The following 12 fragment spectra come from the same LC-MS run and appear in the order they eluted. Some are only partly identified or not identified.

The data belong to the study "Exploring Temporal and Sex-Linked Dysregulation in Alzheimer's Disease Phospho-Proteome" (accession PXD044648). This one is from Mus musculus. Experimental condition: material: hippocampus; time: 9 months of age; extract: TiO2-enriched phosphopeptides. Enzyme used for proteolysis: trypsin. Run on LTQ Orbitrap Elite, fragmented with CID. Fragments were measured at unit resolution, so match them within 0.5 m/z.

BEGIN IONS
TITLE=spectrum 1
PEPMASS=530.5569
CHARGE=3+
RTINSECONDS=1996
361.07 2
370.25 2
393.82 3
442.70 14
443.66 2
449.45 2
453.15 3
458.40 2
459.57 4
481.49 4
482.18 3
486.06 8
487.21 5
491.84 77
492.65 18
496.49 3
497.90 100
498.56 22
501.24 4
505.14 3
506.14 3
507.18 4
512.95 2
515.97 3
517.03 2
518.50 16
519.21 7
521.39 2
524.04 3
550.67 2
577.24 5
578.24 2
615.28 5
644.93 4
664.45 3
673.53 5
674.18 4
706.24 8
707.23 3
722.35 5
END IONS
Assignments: 393.82 b(7)-H3PO4^2, 442.70 b(7)^2, 458.40 b(8)-H3PO4^2, 497.90 p-H3PO4^3, 501.24 b(4), 577.24 y(5), 578.24 y(5) iso1, 706.24 y(6), 707.23 y(6) iso1
Rank 1: DKKES(+79.97)TDESEVDK
Match probability: 0.70
Could also be: DKKEST(+79.97)DESEVDK - 0.30

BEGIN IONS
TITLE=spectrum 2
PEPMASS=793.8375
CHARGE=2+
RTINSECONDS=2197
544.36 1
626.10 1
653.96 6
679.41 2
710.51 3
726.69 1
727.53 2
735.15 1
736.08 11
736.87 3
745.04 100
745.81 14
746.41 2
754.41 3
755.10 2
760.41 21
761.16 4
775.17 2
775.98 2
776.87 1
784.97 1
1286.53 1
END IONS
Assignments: 544.36 y(5), 653.96 y(13)^2, 710.51 y(14)^2, 745.04 p-H3PO4^2, 760.41 y(7), 1286.53 b(12)
Rank 1: S(+79.97)LGSGESESESRPGK
Match probability: 0.85

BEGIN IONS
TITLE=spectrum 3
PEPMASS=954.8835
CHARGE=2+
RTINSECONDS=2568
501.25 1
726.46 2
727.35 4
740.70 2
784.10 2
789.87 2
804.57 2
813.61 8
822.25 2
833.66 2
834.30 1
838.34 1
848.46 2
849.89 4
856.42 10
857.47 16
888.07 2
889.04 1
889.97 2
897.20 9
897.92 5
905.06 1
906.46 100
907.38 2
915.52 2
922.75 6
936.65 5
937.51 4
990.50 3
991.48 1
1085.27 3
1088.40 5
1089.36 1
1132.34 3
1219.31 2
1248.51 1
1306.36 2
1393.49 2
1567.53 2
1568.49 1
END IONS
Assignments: 740.70 y(14)^2, 1088.40 a(11), 1132.34 y(10)
Rank 1: ELVSSSSSGS(+79.97)DSDSEVEK
Match probability: 0.35
Could also be: ELVSSSSSGSDS(+79.97)DSEVEK - 0.25; ELVSSSSSGSDSDS(+79.97)EVEK - 0.25

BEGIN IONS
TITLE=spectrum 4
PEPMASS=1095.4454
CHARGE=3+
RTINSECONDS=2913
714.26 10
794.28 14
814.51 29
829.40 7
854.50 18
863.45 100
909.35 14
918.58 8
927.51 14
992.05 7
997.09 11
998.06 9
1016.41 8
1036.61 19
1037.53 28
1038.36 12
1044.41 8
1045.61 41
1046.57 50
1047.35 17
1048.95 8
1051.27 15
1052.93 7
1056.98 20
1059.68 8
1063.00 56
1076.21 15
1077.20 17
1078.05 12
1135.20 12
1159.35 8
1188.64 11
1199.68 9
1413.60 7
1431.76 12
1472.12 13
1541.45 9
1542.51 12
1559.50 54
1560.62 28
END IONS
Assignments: 794.28 y(7), 814.51 y(16)-H3PO4^2 or y(15)^2, 854.50 y(16)-H2O^2, 863.45 y(16)^2, 909.35 y(8), 918.58 y(17)-H2O^2, 927.51 y(17)^2, 992.05 y(18)^2, 1016.41 b(10), 1048.95 y(19)^2, 1059.68 b(21)^2, 1063.00 p-H3PO4^3, 1135.20 y(21)^2, 1188.64 b(23)^2 or b(12), 1199.68 y(22)^2, 1413.60 b(14)-H2O, 1472.12 y(28)^2, 1541.45 y(14), 1559.50 b(15), 1560.62 b(15) iso1
Rank 1: ELVGDTGSQEGDNEQPSGSETEEDPSAS(+79.97)PQK
Match probability: 0.75
Could also be: ELVGDTGSQEGDNEQPSGSETEEDPS(+79.97)ASPQK - 0.10

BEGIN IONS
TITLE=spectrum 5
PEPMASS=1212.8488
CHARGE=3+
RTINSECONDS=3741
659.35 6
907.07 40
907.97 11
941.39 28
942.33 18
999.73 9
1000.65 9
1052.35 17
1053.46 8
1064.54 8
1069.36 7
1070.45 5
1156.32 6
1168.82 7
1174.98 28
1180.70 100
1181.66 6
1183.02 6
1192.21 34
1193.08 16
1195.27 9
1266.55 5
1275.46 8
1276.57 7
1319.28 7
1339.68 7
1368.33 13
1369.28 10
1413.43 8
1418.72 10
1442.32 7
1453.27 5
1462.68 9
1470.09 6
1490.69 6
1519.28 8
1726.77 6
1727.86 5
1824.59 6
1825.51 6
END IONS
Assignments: 907.07 y(17)^2, 941.39 y(9), 942.33 y(9) iso1, 999.73 y(19)^2, 1052.35 y(10)-NH3, 1053.46 y(10)-NH3 iso1, 1064.54 y(20)^2, 1156.32 b(13)-H3PO4, 1183.02 y(23)-H2O^2, 1192.21 y(23)^2, 1266.55 y(24)-H2O^2, 1319.28 y(27)-H3PO4^2, 1368.33 y(27)^2 or y(13), 1413.43 y(29)-H3PO4^2, 1418.72 y(28)^2, 1824.59 b(19), 1825.51 b(19) iso1
Rank 1: GQNGEDLSTGGAS(+79.97)PSAEGEPMSESLVQPGHDSEATK
Match probability: 0.85

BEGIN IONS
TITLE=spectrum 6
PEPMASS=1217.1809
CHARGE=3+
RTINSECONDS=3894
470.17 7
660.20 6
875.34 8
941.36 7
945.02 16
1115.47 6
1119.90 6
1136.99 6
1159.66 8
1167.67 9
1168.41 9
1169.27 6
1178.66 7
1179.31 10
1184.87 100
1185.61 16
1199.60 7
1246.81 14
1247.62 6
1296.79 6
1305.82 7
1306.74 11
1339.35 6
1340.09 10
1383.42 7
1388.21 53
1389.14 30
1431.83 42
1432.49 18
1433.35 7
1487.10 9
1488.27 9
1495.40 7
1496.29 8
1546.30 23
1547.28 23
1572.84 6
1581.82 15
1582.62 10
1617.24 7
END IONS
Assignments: nothing assigned
Rank 1: no confident match

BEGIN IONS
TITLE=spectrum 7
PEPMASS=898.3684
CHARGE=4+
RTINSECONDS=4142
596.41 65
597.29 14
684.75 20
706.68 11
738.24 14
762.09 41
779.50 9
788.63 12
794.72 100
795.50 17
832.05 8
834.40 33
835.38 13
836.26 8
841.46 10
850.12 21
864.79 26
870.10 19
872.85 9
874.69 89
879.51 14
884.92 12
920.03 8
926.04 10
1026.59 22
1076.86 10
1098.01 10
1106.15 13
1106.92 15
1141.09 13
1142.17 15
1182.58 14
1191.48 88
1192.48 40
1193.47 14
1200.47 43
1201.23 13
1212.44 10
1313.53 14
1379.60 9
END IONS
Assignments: 596.41 y(10)^2, 834.40 y(7), 1026.59 b(20)^2, 1141.09 b(22)-H2O^2, 1191.48 y(10), 1192.48 y(10) iso1, 1200.47 b(23)^2, 1313.53 b(25)^2, 1379.60 y(12)
Rank 1: GPSSQEDESGGLEDS(+79.97)PDRGAC(+57.02)STPEMPQFESVK
Match probability: 0.35
Could also be: GPSS(+79.97)QEDESGGLEDSPDRGAC(+57.02)STPEMPQFESVK - 0.10; GPS(+79.97)SQEDESGGLEDSPDRGAC(+57.02)STPEMPQFESVK - 0.10; GPSSQEDES(+79.97)GGLEDSPDRGAC(+57.02)STPEMPQFESVK - 0.05

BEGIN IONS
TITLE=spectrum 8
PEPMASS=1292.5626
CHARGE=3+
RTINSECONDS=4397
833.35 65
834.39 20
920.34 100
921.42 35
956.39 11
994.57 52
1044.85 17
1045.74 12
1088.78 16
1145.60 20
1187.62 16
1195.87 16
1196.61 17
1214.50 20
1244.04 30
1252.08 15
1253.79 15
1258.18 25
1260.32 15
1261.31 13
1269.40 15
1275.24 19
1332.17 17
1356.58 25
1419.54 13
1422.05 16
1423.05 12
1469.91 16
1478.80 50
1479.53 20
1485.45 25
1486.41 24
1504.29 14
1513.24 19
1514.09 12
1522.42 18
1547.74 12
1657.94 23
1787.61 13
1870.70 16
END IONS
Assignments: 833.35 y(7), 834.39 y(7) iso1, 920.34 y(8), 921.42 y(8) iso1, 994.57 y(18)^2, 1044.85 y(19)^2, 1088.78 y(20)^2, 1145.60 y(21)^2, 1187.62 b(12)-H3PO4 or y(22)-NH3^2, 1195.87 y(22)^2, 1214.50 b(11), 1356.58 b(13), 1422.05 b(27)^2, 1478.80 b(28)^2, 1485.45 b(14), 1486.41 b(14) iso1, 1513.24 b(29)-H2O^2, 1522.42 b(29)^2, 1547.74 y(14), 1657.94 y(31)^2, 1787.61 b(17), 1870.70 b(18)-H2O
Rank 1: APS(+79.97)PEPPTEEVAAETNSTPDDLEAQDALSPETTEEK
Match probability: 0.85
Could also be: APSPEPPT(+79.97)EEVAAETNSTPDDLEAQDALSPETTEEK - 0.05

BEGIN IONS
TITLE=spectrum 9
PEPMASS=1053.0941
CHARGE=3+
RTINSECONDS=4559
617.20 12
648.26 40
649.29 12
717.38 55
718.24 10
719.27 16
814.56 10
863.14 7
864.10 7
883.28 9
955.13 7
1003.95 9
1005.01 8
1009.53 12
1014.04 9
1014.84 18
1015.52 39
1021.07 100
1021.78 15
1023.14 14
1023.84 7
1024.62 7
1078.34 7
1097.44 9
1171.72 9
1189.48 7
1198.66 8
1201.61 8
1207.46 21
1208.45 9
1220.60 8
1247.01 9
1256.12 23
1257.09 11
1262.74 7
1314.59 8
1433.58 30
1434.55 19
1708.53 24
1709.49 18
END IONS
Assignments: 648.26 y(5), 649.29 y(5) iso1, 717.38 y(12)^2, 719.27 y(6), 863.14 b(14)^2, 1014.04 y(17)-H2O^2, 1023.14 y(17)^2, 1023.84 y(18)-H3PO4^2, 1078.34 y(9), 1189.48 y(10)-H2O, 1207.46 y(10), 1208.45 y(10) iso1, 1433.58 y(12), 1434.55 y(12) iso1
Rank 1: (-17.03)-QREM(+15.99)LLEDVGS(+79.97)EEEPEEDDEAPFQEK
Match probability: 0.90

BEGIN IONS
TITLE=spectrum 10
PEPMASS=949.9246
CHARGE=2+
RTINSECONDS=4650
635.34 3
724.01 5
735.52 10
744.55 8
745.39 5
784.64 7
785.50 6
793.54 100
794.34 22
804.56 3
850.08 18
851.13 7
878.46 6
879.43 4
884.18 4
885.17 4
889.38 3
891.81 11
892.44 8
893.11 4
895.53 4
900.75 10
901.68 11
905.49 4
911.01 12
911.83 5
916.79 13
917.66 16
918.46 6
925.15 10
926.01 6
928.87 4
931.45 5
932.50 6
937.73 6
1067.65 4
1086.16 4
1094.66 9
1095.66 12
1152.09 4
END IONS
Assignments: 635.34 y(5), 793.54 y(13)^2, 850.08 y(14)^2, 889.38 b(8)-H2O
Rank 1: SLLPNS(+79.97)SQDELMEVEK
Match probability: 0.45
Could also be: SLLPNSS(+79.97)QDELMEVEK - 0.45

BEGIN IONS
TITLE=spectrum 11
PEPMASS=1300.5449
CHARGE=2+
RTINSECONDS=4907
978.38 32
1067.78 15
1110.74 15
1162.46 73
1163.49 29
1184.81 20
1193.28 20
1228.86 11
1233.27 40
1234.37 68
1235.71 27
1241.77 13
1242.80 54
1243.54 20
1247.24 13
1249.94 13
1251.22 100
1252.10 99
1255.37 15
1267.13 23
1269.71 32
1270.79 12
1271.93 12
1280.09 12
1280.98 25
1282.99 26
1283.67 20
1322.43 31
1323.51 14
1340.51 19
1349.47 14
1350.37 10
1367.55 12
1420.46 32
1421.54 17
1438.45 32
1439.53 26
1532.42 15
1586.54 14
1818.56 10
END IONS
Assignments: 978.38 y(9), 1162.46 y(11), 1163.49 y(11) iso1, 1233.27 y(12), 1251.22 p-H3PO4^2, 1340.51 b(13)-H3PO4, 1349.47 b(12)-H2O, 1367.55 b(12), 1420.46 b(13)-H2O, 1421.54 b(13)-H2O iso1, 1438.45 b(13), 1439.53 b(13) iso1, 1818.56 b(17) or y(18)-H3PO4
Rank 1: EKEPAEGNES(+79.97)SEAPSPVNAMNSFV
Match probability: 0.70
Could also be: EKEPAEGNESS(+79.97)EAPSPVNAMNSFV - 0.20

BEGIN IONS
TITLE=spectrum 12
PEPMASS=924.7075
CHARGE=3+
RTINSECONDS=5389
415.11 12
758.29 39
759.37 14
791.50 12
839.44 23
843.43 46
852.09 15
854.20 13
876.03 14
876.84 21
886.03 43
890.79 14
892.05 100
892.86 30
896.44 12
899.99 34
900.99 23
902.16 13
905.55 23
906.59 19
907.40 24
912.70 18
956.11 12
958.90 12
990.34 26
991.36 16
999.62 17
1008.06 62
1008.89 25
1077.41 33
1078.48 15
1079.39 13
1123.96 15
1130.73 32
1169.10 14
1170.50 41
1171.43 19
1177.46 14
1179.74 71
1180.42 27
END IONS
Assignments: 415.11 b(3), 758.29 b(6), 759.37 b(6) iso1, 839.44 b(14)-H2O^2, 843.43 y(7), 876.03 y(15)^2, 907.40 b(7)-H2O, 958.90 y(17)-H3PO4^2, 990.34 y(8), 991.36 y(8) iso1, 1008.06 y(17)^2, 1077.41 y(9), 1078.48 y(9) iso1, 1130.73 y(19)^2 or y(20)-H3PO4^2, 1179.74 y(20)^2
Rank 1: DLWPM(+15.99)VS(+79.97)PEDTQSLSFSEES(+79.97)PSK
Match probability: 0.60
Could also be: DLWPM(+15.99)VS(+79.97)PEDTQSLSFSEESPS(+79.97)K - 0.15